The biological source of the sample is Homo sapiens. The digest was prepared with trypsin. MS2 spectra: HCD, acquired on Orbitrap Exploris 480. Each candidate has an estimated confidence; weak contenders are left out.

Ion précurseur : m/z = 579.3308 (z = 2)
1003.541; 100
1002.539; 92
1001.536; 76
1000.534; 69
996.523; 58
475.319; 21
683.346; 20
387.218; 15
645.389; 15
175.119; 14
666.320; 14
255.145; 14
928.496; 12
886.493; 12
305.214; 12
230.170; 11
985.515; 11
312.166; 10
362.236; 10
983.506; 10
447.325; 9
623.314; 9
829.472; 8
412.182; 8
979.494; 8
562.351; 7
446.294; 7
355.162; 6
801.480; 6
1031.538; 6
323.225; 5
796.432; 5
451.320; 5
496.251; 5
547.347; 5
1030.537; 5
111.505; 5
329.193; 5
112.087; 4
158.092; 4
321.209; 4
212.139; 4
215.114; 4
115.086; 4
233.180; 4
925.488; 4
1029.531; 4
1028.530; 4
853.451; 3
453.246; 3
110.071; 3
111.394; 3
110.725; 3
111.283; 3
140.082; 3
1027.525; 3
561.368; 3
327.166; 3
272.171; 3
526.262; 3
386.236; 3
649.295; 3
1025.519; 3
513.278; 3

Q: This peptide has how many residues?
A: The peptide is 9 residues long.

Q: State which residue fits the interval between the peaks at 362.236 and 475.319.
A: It works out to 113.083, which fits leucine or isoleucine (L/I) (residue mass 113.084).

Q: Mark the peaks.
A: [(175.12, "y1 +R"), (272.17, "y2 +P"), (329.19, "y3 +G"), (683.35, "y7"), (796.43, "y8 +L"), (362.24, "b1 +[+304.2071]-G"), (475.32, "b2 +L"), (829.47, "b6"), (886.49, "b7 +G"), (158.09, "y1-NH3"), (255.15, "y2-NH3"), (312.17, "y3-NH3"), (666.32, "y7-NH3"), (447.33, "a2"), (801.48, "a6"), (112.09, "imm R-NH3"), (305.21, "intact tag")]

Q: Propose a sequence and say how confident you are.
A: [+304.2071]-GLPGEAGPR (secure, 98%)

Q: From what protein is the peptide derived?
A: Collagen alpha-1(XI) chain (COL11A1, P12107), residues 643 to 651.

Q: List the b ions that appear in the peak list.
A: b1, b2, b6 and b7.

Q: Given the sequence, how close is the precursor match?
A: The expected m/z is 579.3335, making the error -4.7 ppm.